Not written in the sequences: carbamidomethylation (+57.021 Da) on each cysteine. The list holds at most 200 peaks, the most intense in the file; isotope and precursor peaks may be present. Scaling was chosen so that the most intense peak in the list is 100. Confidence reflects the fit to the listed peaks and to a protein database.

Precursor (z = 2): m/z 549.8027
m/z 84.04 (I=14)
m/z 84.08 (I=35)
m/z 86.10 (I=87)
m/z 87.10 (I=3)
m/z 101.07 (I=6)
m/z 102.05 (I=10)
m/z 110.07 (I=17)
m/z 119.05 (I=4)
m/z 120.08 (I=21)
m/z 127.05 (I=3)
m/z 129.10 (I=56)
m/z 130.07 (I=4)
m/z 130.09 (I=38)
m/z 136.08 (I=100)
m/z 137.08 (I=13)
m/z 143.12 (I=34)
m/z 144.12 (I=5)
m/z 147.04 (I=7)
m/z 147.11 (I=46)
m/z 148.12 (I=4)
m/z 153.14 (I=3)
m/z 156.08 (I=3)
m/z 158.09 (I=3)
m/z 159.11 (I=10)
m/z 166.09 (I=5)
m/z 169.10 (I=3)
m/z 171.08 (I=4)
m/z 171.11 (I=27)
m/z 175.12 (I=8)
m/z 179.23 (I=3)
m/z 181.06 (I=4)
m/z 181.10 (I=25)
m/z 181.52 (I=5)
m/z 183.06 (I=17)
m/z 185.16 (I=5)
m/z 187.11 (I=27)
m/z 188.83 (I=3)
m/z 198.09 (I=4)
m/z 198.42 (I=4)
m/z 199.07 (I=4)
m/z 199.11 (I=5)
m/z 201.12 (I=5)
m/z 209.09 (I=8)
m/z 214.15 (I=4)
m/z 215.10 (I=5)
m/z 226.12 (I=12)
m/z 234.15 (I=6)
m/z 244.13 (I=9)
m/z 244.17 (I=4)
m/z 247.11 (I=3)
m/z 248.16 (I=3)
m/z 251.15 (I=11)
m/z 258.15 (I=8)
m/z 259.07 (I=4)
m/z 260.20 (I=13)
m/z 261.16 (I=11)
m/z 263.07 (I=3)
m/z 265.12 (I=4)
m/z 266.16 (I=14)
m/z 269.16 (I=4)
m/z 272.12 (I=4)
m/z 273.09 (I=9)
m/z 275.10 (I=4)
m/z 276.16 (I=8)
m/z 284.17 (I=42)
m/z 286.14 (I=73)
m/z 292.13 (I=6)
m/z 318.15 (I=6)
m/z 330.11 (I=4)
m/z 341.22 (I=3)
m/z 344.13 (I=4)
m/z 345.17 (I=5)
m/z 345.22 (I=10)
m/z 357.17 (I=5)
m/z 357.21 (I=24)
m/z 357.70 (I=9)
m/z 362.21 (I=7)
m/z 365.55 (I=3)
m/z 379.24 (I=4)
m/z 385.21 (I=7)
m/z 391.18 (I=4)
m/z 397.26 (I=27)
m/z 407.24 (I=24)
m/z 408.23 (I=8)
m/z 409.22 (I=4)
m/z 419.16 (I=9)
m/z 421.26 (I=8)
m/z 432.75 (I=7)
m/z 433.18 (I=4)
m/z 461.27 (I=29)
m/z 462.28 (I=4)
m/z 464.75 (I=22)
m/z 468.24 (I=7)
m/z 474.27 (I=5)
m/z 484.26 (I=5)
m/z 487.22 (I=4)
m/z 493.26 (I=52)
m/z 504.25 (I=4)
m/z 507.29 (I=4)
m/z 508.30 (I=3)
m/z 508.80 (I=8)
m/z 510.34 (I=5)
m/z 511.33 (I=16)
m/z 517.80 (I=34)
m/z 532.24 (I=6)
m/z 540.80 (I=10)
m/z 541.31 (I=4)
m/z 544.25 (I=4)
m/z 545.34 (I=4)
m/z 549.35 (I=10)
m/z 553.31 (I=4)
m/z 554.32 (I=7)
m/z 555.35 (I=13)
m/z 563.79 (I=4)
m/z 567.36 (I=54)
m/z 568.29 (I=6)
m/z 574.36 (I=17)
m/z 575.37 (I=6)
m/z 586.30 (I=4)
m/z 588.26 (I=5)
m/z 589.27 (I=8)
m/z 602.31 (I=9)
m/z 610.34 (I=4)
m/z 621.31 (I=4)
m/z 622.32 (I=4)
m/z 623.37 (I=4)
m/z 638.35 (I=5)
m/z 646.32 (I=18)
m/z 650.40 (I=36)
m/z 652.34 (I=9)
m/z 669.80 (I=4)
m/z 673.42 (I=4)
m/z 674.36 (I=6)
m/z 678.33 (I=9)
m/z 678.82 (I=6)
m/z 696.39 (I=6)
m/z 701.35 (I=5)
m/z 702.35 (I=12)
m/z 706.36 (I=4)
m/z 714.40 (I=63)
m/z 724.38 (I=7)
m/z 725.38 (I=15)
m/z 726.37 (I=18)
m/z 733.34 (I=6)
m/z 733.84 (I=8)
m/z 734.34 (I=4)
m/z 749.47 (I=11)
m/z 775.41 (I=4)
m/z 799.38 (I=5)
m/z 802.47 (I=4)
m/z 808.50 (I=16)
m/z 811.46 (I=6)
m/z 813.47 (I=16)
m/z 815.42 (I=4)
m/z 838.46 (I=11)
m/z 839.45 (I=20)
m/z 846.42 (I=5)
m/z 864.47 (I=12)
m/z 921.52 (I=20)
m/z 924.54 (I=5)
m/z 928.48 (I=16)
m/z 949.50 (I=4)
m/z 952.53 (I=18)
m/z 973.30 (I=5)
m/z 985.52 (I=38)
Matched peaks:
- imm(K-NH3), 84.08
- imm(L/I), 86.10
- imm(L/I)+i, 87.10
- imm(H), 110.07
- y1-H2O, 129.10
- y1-NH3, 130.09
- a2, 143.12
- a2+i, 144.12
- y1, 147.11
- y1+i, 148.12
- b2, 171.11
- int DV-CO, 187.11
- int DV, 215.10
- int VM[Oxidation], 247.11
- int LH, 251.15
- a3, 258.15
- y2-H2O, 266.16
- int GDV, 272.12
- y2, 284.17
- b3, 286.14
- int M[Oxidation]GI, 318.15
- a4, 357.21
- y6²⁺, 357.70
- b4, 385.21
- y3, 397.26
- y7²⁺, 407.24
- int GDVM[Oxidation], 419.16
- int GILH, 421.26
- y8-CH4SO²⁺, 432.75
- y8²⁺, 464.75
- y9-H2O²⁺, 484.26
- y9²⁺, 493.26
- a5, 504.25
- y4, 510.34
- p-CH4SO²⁺, 517.80
- b5, 532.24
- p-H2O²⁺, 540.80
- y5, 567.36
- b6, 589.27
- b7-CH4SO, 638.35
- y6-CH4SO, 650.40
- b7, 702.35
- y6, 714.40
- y7-CH4SO, 749.47
- y7, 813.47
- y9-CH4SO, 921.52
- y9, 985.52
Candidate peptides:
1. LGDVM[Oxidation]GILHK, probability 99%
Matched intensity: 53%
Bonds covered: 9 of 9
Protein's organism: Pisum sativum
Neutral mass: 1097.591 Da
Order not fixed by the main ion series: none

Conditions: Sample: Lathyrus oleraceus. The digestion used trypsin. The instrument was Orbitrap Eclipse.